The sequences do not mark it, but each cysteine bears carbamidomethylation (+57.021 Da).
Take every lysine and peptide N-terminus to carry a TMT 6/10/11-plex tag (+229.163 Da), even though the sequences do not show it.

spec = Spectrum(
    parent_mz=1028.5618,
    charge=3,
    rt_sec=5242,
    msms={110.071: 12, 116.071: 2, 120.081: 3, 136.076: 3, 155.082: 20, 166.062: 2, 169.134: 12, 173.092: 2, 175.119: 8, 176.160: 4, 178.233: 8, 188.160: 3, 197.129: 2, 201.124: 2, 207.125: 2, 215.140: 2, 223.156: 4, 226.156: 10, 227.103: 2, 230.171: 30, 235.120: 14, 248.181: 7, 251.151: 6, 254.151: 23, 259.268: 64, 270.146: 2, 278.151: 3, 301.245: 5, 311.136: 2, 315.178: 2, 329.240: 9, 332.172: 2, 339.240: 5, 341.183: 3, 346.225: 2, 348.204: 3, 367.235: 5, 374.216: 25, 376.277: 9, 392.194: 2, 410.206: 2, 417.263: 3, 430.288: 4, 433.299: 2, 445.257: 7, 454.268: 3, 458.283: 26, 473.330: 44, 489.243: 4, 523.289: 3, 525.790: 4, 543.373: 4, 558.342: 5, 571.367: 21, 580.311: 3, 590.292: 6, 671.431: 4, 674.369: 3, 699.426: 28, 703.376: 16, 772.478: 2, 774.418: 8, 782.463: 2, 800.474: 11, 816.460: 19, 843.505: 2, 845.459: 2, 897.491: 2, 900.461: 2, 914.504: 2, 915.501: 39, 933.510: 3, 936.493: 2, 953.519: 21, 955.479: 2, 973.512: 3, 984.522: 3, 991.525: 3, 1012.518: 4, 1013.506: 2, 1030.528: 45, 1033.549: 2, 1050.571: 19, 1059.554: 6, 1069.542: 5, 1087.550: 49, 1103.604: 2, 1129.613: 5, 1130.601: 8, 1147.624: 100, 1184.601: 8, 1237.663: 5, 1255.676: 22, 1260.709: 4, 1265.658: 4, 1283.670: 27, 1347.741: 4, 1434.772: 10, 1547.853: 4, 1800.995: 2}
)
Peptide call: VEIQTDN(+0.98)GPVPGVISSIPPHLLTDAQR
Certainty: 0.99
PTMs: deamidation on N7; Elemental formula: C133[13C]4H224N35[15N]O44; Monoisotopic mass: 3082.6502 Da; Precursor error: +4.3 ppm; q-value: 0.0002; Protein match: Putative aminopeptidase YtoP (ytoP, O34924); Location: 101-127; Precursor neutral mass: 3082.664 Da; Order taken from the database: P11-V13, A25-Q26
Marked peaks:
175.119 → y1
374.216 → y3
489.243 → y4
590.292 → y5
703.376 → y6
816.460 → y7
953.519 → y8
1050.571 → y9
525.790 → y9^2
1147.624 → y10
1260.709 → y11
1347.741 → y12
674.369 → y12^2
1434.772 → y13
1547.853 → y14
1800.995 → y17
329.240 → b1
458.283 → b2
571.367 → b3
699.426 → b4
800.474 → b5
915.501 → b6
1030.528 → b7
1087.550 → b8
1184.601 → b9
1283.670 → b10
936.493 → y8-NH3
1033.549 → y9-NH3
1129.613 → y10-H2O
1130.601 → y10-NH3
782.463 → b5-H2O
897.491 → b6-H2O
1012.518 → b7-H2O
1013.506 → b7-NH3
1069.542 → b8-H2O
1265.658 → b10-H2O
301.245 → a1
430.288 → a2
543.373 → a3
671.431 → a4
772.478 → a5
1059.554 → a8
1255.676 → a10
155.082 → GP internal
169.134 → PV-CO internal
197.129 → PV internal
201.124 → IS internal
207.125 → PH-CO internal
215.140 → LT internal
223.156 → HL-CO internal
235.120 → PH internal
251.151 → HL internal
254.151 → GPV internal
332.172 → PPH internal
348.204 → PHL internal
367.235 → PGVI internal
445.257 → IPPH internal
454.268 → PGVIS internal
558.342 → PPHLL internal
110.071 → immonium H
230.171 → tag ion

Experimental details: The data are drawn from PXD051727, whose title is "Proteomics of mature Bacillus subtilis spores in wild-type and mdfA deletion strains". Species: Bacillus subtilis PY79. The sample: strain: PY79; material: mature spores; extract: high pH reversed-phase peptide fraction; fraction: 4. Proteins were proteolysed with trypsin. Tandem mass spectra were obtained on Orbitrap Fusion.